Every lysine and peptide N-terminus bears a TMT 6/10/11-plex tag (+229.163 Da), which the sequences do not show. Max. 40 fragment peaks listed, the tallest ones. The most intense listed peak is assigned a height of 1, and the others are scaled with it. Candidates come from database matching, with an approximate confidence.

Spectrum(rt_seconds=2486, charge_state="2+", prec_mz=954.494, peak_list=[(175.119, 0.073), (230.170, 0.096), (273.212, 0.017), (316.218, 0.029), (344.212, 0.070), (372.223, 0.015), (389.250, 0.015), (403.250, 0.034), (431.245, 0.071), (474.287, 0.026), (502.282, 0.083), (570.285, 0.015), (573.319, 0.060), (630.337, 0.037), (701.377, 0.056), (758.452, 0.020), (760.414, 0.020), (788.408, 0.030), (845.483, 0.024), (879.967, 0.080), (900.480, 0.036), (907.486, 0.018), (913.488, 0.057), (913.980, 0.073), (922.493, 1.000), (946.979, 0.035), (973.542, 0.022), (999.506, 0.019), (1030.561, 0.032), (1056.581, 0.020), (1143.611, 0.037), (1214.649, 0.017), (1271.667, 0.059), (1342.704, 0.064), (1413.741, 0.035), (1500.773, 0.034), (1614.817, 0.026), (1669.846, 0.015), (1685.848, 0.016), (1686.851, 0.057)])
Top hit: NSAAGASM(+15.99)QSAANITLR - 0.99
Modifications: oxidation on M8; Molecular formula: C74[13C]4H135N24[15N]O28S; Calculated monoisotopic mass: 1906.9734 Da; Matched intensity: 81%; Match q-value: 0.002; Protein: Pyruvate kinase (PF3D7_0626800, C6KTA4)
Annotation:
* 175.119 = y1
* 230.170 = intact tag
* 316.218 = a1
* 344.212 = b1
* 372.223 = y3-NH3
* 389.250 = y3
* 403.250 = a2
* 431.245 = b2
* 474.287 = a3
* 502.282 = b3
* 573.319 = b4
* 630.337 = b5
* 701.377 = b6
* 758.452 = y7
* 760.414 = a7
* 788.408 = b7
* 845.483 = y8
* 922.493 = p-CH4SO++
* 973.542 = y9
* 999.506 = b9-CH4SO
* 1056.581 = y10-CH4SO
* 1143.611 = y11-CH4SO
* 1214.649 = y12-CH4SO
* 1271.667 = y13-CH4SO
* 1342.704 = y14-CH4SO
* 1413.741 = y15-CH4SO
* 1500.773 = y16-CH4SO

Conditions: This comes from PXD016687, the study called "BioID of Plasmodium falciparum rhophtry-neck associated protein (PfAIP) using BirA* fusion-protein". Origin (species): Plasmodium falciparum. Conditions of this sample: material: schizont-infected erythrocytes; genotype: PfAIP-2xFKBP-GFP with mCherry-FRB-BirA* ligase; extract: streptavidin enrichment of biotinylated proteins; method: TMT labelling, nanoLC-MS/MS Q Exactive Plus, positive DDA; mixed samples: rapalog-treated and untreated. Digestion protease: trypsin.